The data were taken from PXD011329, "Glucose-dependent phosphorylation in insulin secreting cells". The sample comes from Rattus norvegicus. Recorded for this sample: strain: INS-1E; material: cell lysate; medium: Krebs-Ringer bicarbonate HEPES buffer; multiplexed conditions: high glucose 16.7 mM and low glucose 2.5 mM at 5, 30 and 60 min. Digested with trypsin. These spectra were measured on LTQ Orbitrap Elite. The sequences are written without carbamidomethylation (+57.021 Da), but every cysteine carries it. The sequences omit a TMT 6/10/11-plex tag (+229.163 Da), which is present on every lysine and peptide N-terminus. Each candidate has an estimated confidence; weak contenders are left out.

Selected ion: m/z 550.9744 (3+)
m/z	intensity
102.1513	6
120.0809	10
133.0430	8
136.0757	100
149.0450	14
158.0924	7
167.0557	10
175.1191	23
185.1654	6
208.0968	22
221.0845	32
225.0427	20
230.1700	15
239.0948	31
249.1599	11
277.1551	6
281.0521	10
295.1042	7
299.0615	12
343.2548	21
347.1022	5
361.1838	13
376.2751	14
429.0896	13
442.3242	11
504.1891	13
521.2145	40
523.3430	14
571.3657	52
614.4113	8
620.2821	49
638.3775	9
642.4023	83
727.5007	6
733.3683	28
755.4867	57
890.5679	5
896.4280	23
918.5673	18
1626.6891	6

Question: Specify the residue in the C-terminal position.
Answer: Arginine [R].

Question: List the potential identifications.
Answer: LVEALYLVCGER (99%)

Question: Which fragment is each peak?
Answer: y1 175.12 | y3 361.18 | y4 521.21 | y5 620.28 | y6 733.37 | y7 896.43 | b1 343.25 | b2 442.32 | b3 571.37 | b4 642.40 | b5 755.49 | y1-NH3 158.09 | y4-NH3 504.19 | a4 614.41 | LY-CO internal 249.16 | LY internal 277.16 | CGE internal 347.10 | C(cam) immonium 133.04 | Y immonium 136.08 | cleaved tag 230.17